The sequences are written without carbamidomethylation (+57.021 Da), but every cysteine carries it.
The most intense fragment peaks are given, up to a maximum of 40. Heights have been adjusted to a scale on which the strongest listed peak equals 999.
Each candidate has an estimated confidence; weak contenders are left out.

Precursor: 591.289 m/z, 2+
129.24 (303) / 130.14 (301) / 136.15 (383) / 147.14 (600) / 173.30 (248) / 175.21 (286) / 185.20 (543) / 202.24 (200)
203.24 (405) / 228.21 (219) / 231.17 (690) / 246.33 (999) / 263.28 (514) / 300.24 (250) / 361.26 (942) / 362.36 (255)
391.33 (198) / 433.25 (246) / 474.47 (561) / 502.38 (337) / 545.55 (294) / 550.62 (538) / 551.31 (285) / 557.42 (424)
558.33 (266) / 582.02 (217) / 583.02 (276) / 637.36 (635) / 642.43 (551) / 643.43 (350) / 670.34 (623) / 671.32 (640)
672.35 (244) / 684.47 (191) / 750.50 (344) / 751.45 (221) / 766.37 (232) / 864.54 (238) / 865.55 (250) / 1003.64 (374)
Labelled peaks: 147.14 = y1; 246.33 = y2; 361.26 = y3; 474.47 = y4; 637.36 = y5; 750.50 = y6; 864.54 = y7; 231.17 = b2; 545.55 = b5; 129.24 = y1-H2O; 228.21 = y2-H2O; 300.24 = b3-H2O; 203.24 = a2; 136.15 = imm(Y); 362.36 = y3 M+1
Shortlist: {"DDSNLYIN(+0.98)VK": "high"}
Mods: deamidation on N8
Molecular formula: C51H80N12O20
Calculated monoisotopic mass: 1180.5612 Da
Bond coverage: 8 of 9
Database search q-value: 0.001
Species: Homo sapiens
Measured neutral mass: 1180.563 Da
Residues whose order the peaks leave open: none

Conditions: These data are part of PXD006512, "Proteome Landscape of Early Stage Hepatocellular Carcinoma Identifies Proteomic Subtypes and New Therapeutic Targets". The sample was prepared from Homo sapiens. Enzyme used for proteolysis: trypsin. The peptide ions were fragmented by HCD; the mass spectrometer was Orbitrap Fusion. The fragment scans are low resolution (about ±0.5 m/z).